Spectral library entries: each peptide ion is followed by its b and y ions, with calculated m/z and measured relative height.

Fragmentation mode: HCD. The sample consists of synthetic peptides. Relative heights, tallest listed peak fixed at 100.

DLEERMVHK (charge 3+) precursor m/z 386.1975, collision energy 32
<peaks>
> 147.113 100 y1
> 229.118 19 b2
> 284.172 30 y2
> 335.694 10 y5²⁺
> 383.240 4 y3
> 400.216 35 y6²⁺
> 464.737 79 y7²⁺
> 514.281 5 y4
> 521.279 6 y8²⁺
> 670.382 3 y5
> 774.345 3 b6
</peaks>

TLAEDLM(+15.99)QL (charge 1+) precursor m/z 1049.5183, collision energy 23
<peaks>
> 260.160 9 y2
> 407.196 81 y3
> 520.280 20 y4
> 530.246 14 b5
> 635.307 21 y5
> 643.330 37 b6
> 764.349 26 y6
> 790.365 72 b7
> 835.387 55 y7
> 918.424 100 b8
</peaks>

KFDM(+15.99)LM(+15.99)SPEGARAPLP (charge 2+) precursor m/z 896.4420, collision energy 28
<peaks>
> 116.071 18 y1
> 276.171 10 b2
> 326.207 13 y3
> 391.198 33 b3
> 651.317 13 b5
> 681.404 32 y7
> 733.842 18 b13²⁺
> 838.910 100 b15²⁺
> 907.500 63 y9
> 994.532 60 y10
> 1141.567 29 y11
</peaks>

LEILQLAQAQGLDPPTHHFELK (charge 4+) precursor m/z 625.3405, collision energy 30
<peaks>
> 147.113 11 y1
> 243.134 30 b2
> 260.197 13 y2
> 356.218 18 b3
> 469.302 8 b4
> 504.767 8 y8²⁺
> 536.308 3 y4
> 553.293 100 y9²⁺
> 597.361 21 b5
> 610.807 6 y10²⁺
> 673.367 7 y5
> 695.859 16 y12²⁺
> 710.445 13 b6
> 759.889 4 y13²⁺
> 781.482 4 b7
> 795.407 8 y14²⁺
> 810.426 5 y6
> 859.436 3 y15²⁺
> 894.955 4 y16²⁺
> 1008.526 6 y8
> 1105.579 34 y9
> 1220.606 5 y10
</peaks>

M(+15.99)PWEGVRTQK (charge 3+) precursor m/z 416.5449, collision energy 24
<peaks>
> 147.113 10 y1
> 245.095 4 b2
> 266.664 1 y4²⁺
> 275.171 1 y2
> 316.198 1 y5²⁺
> 344.709 29 y6²⁺
> 376.219 1 y3
> 409.230 95 y7²⁺
> 431.175 2 b3
> 436.708 1 b7²⁺
> 502.270 46 y8²⁺
> 532.320 2 y4
> 550.796 100 y9²⁺
> 551.261 5 b9²⁺
> 560.217 2 b4
> 617.239 2 b5
> 631.389 1 y5
> 688.410 9 y6
> 817.453 10 y7
> 1003.532 3 y8
</peaks>

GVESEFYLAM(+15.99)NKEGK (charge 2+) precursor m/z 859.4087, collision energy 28
<peaks>
> 147.113 8 y1
> 157.097 40 b2
> 204.134 48 y2
> 286.140 26 b3
> 333.177 21 y3
> 373.172 13 b4
> 461.272 12 y4
> 502.214 20 b5
> 535.271 4 y9²⁺
> 575.315 22 y5
> 608.805 17 y10²⁺
> 649.283 20 b6
> 673.326 11 y11²⁺
> 693.324 4 b12²⁺
> 716.842 58 y12²⁺
> 722.350 40 y6
> 781.364 56 y13²⁺
> 793.387 100 y7
> 812.346 23 b7
> 830.898 5 y14²⁺
> 906.471 87 y8
> 925.430 15 b8
> 996.467 9 b9
> 1069.535 81 y9
> 1143.503 4 b10
> 1216.603 71 y10
> 1345.646 15 y11
> 1385.641 4 b12
> 1432.678 25 y12
> 1514.683 18 b13
> 1561.720 9 y13
> 1571.705 5 b14
</peaks>

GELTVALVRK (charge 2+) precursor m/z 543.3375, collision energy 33
<peaks>
> 147.113 13 y1
> 187.071 45 b2
> 293.705 2 y5²⁺
> 300.155 26 b3
> 303.214 9 y2
> 343.240 9 y6²⁺
> 393.763 22 y7²⁺
> 401.203 23 b4
> 402.282 14 y3
> 450.305 38 y8²⁺
> 500.271 3 b5
> 514.827 2 y9²⁺
> 515.366 25 y4
> 571.309 3 b6
> 586.404 100 y5
> 685.472 62 y6
> 786.520 60 y7
> 899.604 15 y8
</peaks>

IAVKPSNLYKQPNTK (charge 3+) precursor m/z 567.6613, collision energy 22
<peaks>
> 147.113 11 y1
> 185.128 39 b2
> 248.160 6 y2
> 284.197 9 b3
> 358.208 12 y6²⁺
> 412.255 8 b8²⁺
> 439.740 9 y7²⁺
> 459.256 23 y4
> 496.282 3 y8²⁺
> 553.304 11 y9²⁺
> 557.835 4 b10²⁺
> 587.315 17 y5
> 596.820 2 y10²⁺
> 621.864 13 b11²⁺
> 645.346 100 y11²⁺
> 709.394 48 y12²⁺
> 710.420 22 b7
> 715.410 23 y6
> 727.412 6 b13²⁺
> 758.928 67 y13²⁺
> 777.936 8 b14²⁺
> 794.446 26 y14²⁺
> 823.504 16 b8
> 878.473 14 y7
> 986.567 10 b9
> 1114.662 2 b10
</peaks>

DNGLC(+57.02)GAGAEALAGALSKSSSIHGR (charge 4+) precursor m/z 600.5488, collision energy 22
<peaks>
> 175.119 1 y1
> 230.077 14 b2
> 285.161 1 y5²⁺
> 287.099 18 b3
> 369.199 1 y3
> 372.193 7 y7²⁺
> 400.183 13 b4
> 424.234 2 y13³⁺
> 436.241 1 y8²⁺
> 461.928 2 y14³⁺
> 479.757 2 y9²⁺
> 485.607 3 y15³⁺
> 528.622 2 y16³⁺
> 536.299 2 y10²⁺
> 552.301 2 y17³⁺
> 560.213 3 b5
> 571.308 14 y18³⁺
> 594.987 10 y19³⁺
> 600.328 81 y12²⁺
> 613.994 36 y20³⁺
> 635.847 26 y13²⁺
> 656.347 1 y6
> 667.337 100 y21³⁺
> 692.389 10 y14²⁺
> 705.032 10 y22³⁺
> 724.039 20 y23³⁺
> 727.907 10 y15²⁺
> 743.379 1 y7
> 792.429 6 y16²⁺
> 827.947 2 y17²⁺
> 856.458 7 y18²⁺
> 891.977 3 y19²⁺
> 920.487 5 y20²⁺
> 945.373 1 b10
> 1016.410 4 b11
</peaks>

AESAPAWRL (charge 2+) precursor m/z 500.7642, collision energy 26
<peaks>
> 132.102 6 y1
> 201.087 34 b2
> 288.119 14 b3
> 288.203 2 y2
> 321.690 32 y5²⁺
> 357.208 2 y6²⁺
> 359.156 5 b4
> 400.724 1 y7²⁺
> 474.282 3 y3
> 545.319 4 y4
> 642.372 100 y5
> 713.409 10 y6
> 800.441 63 y7
> 929.484 1 y8
</peaks>

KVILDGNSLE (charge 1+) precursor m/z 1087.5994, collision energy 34
<peaks>
> 228.171 30 b2
> 261.145 22 y2
> 341.255 60 b3
> 454.339 70 b4
> 569.366 100 b5
> 626.387 26 b6
> 740.430 30 b7
> 747.352 37 y7
> 827.462 67 b8
> 940.546 61 b9
</peaks>

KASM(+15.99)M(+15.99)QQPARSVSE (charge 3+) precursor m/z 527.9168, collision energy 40
<peaks>
> 148.060 26 y1
> 200.139 6 b2
> 217.607 2 b4²⁺
> 235.092 15 y2
> 287.171 3 b3
> 291.125 11 b5²⁺
> 355.154 12 b6²⁺
> 373.196 5 y7²⁺
> 419.183 2 b7²⁺
> 434.207 15 b4
> 577.294 4 y5
> 581.242 7 b5
> 624.795 2 b11²⁺
> 648.331 7 y6
> 674.329 1 b12²⁺
> 709.301 5 b6
> 745.384 100 y7
> 837.359 1 b7
> 873.442 3 y8
</peaks>

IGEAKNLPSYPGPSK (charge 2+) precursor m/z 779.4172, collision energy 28
<peaks>
> 147.113 6 y1
> 171.113 7 b2
> 300.155 14 b3
> 331.198 10 y3
> 371.193 15 b4
> 388.219 11 y4
> 485.272 90 y5
> 499.287 11 b5
> 594.325 9 y11²⁺
> 613.330 16 b6
> 629.843 26 y12²⁺
> 648.335 8 y6
> 694.364 4 y13²⁺
> 722.875 19 y14²⁺
> 726.414 43 b7
> 735.367 9 y7
> 832.420 100 y8
> 945.504 24 y9
> 1059.547 46 y10
> 1073.563 31 b10
> 1187.642 10 y11
> 1227.637 2 b12
> 1258.679 3 y12
</peaks>

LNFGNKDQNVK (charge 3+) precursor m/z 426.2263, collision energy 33
<peaks>
> 147.113 79 y1
> 228.134 55 b2
> 246.181 28 y2
> 360.224 19 y3
> 366.206 18 y6²⁺
> 375.203 2 b3
> 423.227 24 y7²⁺
> 451.738 73 y8²⁺
> 488.283 33 y4
> 525.272 100 y9²⁺
> 582.294 46 y10²⁺
> 603.310 70 y5
> 731.405 31 y6
> 845.448 16 y7
> 902.469 54 y8
> 1049.537 2 y9
</peaks>